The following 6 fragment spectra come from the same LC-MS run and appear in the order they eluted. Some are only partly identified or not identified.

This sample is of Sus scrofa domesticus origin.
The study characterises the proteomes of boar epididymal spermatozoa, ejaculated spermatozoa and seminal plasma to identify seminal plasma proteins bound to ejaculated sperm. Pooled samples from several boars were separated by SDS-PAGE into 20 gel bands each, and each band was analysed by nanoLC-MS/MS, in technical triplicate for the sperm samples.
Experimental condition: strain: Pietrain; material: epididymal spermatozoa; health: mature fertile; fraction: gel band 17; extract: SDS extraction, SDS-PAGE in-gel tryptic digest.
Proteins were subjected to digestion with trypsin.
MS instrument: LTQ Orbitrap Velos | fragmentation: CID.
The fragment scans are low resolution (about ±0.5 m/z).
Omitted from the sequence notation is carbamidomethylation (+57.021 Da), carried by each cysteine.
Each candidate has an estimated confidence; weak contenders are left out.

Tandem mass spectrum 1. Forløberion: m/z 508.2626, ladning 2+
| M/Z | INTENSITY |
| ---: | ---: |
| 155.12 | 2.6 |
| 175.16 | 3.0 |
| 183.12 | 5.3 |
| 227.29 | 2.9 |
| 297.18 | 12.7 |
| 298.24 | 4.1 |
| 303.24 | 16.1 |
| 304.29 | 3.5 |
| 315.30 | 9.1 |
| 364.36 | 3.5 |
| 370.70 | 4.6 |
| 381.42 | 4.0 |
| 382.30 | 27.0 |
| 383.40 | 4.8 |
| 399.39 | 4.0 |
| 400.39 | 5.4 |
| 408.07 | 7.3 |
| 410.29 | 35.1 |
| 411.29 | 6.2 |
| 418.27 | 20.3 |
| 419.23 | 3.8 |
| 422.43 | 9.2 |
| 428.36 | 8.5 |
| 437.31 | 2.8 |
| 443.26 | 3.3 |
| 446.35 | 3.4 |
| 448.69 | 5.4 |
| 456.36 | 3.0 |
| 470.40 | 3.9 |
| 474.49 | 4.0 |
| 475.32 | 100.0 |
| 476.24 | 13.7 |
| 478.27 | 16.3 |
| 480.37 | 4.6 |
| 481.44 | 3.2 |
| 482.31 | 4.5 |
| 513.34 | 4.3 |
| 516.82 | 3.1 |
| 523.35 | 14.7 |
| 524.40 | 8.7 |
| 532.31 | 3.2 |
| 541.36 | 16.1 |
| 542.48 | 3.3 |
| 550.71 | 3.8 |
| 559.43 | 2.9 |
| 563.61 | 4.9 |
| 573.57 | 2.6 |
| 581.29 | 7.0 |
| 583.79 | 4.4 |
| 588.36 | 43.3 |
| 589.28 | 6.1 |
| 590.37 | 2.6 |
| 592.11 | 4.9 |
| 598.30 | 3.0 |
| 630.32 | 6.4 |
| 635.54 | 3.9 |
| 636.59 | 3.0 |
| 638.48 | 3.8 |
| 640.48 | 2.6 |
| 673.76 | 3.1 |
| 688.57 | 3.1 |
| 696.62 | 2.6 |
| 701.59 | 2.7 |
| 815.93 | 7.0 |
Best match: EANLLGN[+0.9840]QR
How sure: 75%
Alternatives: EANLLGNQ[+0.9840]R (prob. 25%)
Protein match: Uncharacterized protein (A0A8D0JYD7)
Neutral mass: 1014.511 Da
Fragment assignments for the leading candidate: 175.16 = y1+; 183.12 = b2-H2O+; 297.18 = b3-H2O+; 303.24 = y2+; 315.30 = b3+; 410.29 = b4-H2O+; 418.27 = y3+; 419.23 = y3+ isotope; 428.36 = b4+; 475.32 = y4+; 476.24 = y4+ isotope; 513.34 = a5+; 523.35 = b5-H2O+; 541.36 = b5+; 542.48 = b5+ isotope; 581.29 = b6-NH3+; 588.36 = y5+; 589.28 = y5+ isotope; 598.30 = b6+

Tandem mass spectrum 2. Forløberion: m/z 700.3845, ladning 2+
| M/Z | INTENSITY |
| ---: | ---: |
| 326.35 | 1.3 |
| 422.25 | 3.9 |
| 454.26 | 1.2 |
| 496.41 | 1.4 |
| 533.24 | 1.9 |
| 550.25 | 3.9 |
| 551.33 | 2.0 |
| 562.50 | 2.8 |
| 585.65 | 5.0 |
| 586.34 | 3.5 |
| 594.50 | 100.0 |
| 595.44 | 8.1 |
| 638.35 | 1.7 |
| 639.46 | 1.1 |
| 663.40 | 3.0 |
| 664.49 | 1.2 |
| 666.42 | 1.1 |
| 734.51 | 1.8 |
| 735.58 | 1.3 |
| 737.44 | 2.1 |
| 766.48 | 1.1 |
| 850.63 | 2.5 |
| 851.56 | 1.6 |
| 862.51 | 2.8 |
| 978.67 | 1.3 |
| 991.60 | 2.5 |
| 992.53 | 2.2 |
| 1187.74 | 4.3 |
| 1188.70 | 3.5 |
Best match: VIPVQ[+0.9840]QAIQM[+15.9949]QK
How sure: 85%
Alternatives: VIPVQQ[+0.9840]AIQM[+15.9949]QK (prob. 10%)
Matched intensity: 79%
Protein match: Uncharacterized protein (A0A8D0JYD7)
Neutral mass: 1398.754 Da
Fragment assignments for the leading candidate: 422.25 = y3+; 550.25 = y4+; 594.50 = y10++; 663.40 = y5+; 664.49 = y5+ isotope; 666.42 = b6+; 737.44 = b7+; 850.63 = b8+; 851.56 = b8+ isotope; 862.51 = y7+; 978.67 = b9+; 991.60 = y8+; 1187.74 = y10+; 1188.70 = y10+ isotope

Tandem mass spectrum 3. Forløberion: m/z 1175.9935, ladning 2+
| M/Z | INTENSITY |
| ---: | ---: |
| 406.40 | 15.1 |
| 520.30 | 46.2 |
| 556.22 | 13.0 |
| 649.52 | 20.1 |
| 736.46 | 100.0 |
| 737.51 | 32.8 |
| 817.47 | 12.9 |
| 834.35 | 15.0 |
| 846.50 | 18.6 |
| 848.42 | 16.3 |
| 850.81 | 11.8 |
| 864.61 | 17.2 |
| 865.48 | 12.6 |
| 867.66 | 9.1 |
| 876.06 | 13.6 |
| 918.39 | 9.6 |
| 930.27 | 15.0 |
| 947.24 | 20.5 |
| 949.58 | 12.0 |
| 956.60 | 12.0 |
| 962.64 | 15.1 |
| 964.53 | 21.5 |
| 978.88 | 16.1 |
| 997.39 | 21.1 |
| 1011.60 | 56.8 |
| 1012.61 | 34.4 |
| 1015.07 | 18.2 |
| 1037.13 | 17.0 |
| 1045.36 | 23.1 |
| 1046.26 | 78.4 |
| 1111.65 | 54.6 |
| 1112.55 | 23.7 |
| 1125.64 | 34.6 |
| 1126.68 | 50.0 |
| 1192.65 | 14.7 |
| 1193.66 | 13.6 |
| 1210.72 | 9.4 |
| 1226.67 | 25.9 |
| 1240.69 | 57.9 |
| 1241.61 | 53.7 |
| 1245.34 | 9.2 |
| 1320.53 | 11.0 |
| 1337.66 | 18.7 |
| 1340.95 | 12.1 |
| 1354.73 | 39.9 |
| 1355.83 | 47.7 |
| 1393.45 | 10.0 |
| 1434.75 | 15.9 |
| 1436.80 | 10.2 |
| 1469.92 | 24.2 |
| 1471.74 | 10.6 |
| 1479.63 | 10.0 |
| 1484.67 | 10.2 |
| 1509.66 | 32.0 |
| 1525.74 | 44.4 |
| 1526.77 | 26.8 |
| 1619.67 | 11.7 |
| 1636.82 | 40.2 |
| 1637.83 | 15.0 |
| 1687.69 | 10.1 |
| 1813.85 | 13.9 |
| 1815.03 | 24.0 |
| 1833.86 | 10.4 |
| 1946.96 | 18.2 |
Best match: FIYGGCQGNNN[+0.9840]NFQSENVCK
How sure: 50%
Alternatives: FIYGGCQGNNNN[+0.9840]FQSENVCK (prob. 30%); FIYGGCQGNN[+0.9840]NNFQSENVCK (prob. 10%)
Neutral mass: 2349.972 Da
Fragment assignments for the leading candidate: 406.40 = y3+ or b3-H2O+; 520.30 = y4+; 649.52 = y5+; 736.46 = y6+; 737.51 = y6+ isotope; 846.50 = y7-H2O+; 864.61 = y7+; 964.53 = y17++; 1011.60 = y8+; 1012.61 = y8+ isotope; 1037.13 = y18-H2O++; 1046.26 = y18++; 1111.65 = b10+; 1112.55 = b10+ isotope; 1125.64 = y9+; 1226.67 = b11+; 1240.69 = y10+; 1241.61 = y10+ isotope; 1337.66 = y11-NH3+; 1354.73 = y11+; 1525.74 = y13+; 1526.77 = y13+ isotope; 1636.82 = y14-NH3+; 1637.83 = y14-NH3+ isotope; 1813.85 = y15+

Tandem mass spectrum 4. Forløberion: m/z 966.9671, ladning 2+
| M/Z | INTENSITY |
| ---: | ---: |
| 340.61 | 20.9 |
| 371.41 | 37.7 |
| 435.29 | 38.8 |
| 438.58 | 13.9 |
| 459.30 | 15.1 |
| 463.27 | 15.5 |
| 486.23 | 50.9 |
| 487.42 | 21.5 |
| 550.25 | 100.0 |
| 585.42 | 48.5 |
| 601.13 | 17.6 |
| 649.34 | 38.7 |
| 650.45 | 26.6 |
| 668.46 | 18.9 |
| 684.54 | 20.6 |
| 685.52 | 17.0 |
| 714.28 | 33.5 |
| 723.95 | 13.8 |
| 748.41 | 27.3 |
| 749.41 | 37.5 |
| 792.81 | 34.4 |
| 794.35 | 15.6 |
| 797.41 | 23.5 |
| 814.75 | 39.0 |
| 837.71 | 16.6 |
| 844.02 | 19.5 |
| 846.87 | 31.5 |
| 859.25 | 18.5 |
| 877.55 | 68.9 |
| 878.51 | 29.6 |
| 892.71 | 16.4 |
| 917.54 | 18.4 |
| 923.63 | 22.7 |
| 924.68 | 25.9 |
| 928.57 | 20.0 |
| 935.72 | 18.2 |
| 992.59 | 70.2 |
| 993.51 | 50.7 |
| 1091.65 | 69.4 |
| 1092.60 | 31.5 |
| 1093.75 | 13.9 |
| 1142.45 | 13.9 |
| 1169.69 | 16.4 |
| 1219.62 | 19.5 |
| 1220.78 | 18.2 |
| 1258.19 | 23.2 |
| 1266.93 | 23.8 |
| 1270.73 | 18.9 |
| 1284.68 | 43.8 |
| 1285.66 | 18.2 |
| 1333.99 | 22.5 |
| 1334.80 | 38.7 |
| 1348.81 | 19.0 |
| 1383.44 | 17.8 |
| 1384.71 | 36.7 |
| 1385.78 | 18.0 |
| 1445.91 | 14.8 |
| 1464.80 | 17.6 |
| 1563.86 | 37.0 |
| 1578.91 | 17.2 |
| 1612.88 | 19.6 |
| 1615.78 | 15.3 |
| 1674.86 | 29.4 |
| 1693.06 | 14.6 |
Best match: LQQTQN[+0.9840]QVDEVVDIM[+15.9949]R
How sure: 80%
Alternatives: LQQTQ[+0.9840]NQVDEVVDIM[+15.9949]R (prob. 10%); LQQTQNQ[+0.9840]VDEVVDIM[+15.9949]R (prob. 5%)
Neutral mass: 1931.920 Da
Fragment assignments for the leading candidate: 435.29 = y3+; 550.25 = y4+; 649.34 = y5+; 714.28 = b6+; 748.41 = y6+; 846.87 = y14++; 877.55 = y7+; 878.51 = y7+ isotope; 923.63 = b8-H2O+; 992.59 = y8+; 993.51 = y8+ isotope; 1091.65 = y9+; 1092.60 = y9+ isotope; 1219.62 = y10+; 1220.78 = y10+ isotope; 1284.68 = b11+; 1285.66 = b11+ isotope; 1334.80 = y11+; 1563.86 = y13+; 1674.86 = y14-NH3+

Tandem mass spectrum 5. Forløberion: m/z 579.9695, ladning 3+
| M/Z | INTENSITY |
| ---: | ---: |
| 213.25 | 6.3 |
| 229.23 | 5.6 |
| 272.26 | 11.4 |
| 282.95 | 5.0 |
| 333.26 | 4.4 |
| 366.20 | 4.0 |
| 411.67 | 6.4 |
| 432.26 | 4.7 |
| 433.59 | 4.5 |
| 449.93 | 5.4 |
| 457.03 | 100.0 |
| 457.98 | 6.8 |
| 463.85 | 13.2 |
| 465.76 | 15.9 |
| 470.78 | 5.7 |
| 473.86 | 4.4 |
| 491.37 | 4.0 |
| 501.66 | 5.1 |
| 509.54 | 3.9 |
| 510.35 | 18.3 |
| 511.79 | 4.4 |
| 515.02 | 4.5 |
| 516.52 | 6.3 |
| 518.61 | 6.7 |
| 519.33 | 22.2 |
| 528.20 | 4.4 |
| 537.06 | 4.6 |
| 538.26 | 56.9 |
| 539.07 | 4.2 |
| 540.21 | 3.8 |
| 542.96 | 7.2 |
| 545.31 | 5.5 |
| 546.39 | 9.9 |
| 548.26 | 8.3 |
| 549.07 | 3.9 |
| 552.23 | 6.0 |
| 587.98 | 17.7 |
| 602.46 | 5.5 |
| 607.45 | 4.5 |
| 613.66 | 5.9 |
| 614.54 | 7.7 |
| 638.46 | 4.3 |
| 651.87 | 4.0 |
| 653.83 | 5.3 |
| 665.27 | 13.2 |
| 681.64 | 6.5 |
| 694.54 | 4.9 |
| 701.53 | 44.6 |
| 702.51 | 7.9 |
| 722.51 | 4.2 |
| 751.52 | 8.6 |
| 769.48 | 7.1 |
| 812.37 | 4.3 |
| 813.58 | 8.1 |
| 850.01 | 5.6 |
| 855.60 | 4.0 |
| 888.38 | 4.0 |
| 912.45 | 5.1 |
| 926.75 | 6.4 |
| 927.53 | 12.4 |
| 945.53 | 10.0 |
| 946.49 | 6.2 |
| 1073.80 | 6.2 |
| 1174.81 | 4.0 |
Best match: KGVLFGVPGAFTP[+15.9949]GCSK
How sure: 70%
Alternatives: none close
Neutral mass: 1736.887 Da
Fragment assignments: 463.85 = b10++; 470.78 = y9++; 510.35 = y10-H2O++; 519.33 = y10++; 545.31 = b5+; 546.39 = y5-H2O+; 587.98 = b12++; 602.46 = b6+; 665.27 = y6+; 701.53 = b7+; 702.51 = b7+ isotope; 812.37 = y7+; 855.60 = b9+; 926.75 = b10+; 1073.80 = b11+; 1174.81 = b12+

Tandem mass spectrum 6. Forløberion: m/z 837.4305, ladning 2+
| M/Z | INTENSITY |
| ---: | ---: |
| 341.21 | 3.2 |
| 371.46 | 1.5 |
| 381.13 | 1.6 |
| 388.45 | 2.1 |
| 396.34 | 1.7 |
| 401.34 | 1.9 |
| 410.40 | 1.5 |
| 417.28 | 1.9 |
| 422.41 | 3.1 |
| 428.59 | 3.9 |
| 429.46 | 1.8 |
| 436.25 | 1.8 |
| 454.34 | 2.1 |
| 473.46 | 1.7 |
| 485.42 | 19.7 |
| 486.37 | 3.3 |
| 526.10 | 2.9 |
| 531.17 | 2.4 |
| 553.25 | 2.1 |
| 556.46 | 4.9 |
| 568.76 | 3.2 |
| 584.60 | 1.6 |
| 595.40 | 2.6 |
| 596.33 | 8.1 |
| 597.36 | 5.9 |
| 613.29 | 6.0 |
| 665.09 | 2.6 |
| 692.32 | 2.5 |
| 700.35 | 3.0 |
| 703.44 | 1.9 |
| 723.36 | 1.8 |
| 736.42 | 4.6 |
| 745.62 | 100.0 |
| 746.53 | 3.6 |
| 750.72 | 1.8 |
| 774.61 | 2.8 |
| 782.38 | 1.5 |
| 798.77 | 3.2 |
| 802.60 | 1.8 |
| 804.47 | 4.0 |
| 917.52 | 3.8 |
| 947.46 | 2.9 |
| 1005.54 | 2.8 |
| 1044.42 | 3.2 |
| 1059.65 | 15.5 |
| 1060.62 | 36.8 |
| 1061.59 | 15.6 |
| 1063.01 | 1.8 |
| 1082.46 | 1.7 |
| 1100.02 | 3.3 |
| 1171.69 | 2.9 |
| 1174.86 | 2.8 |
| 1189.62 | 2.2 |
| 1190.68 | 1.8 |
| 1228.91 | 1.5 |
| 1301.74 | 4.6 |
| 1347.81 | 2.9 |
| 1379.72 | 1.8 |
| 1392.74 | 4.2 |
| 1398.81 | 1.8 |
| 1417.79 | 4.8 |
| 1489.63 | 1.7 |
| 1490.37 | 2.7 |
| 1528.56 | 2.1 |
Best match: none found
Neutral mass: 1672.846 Da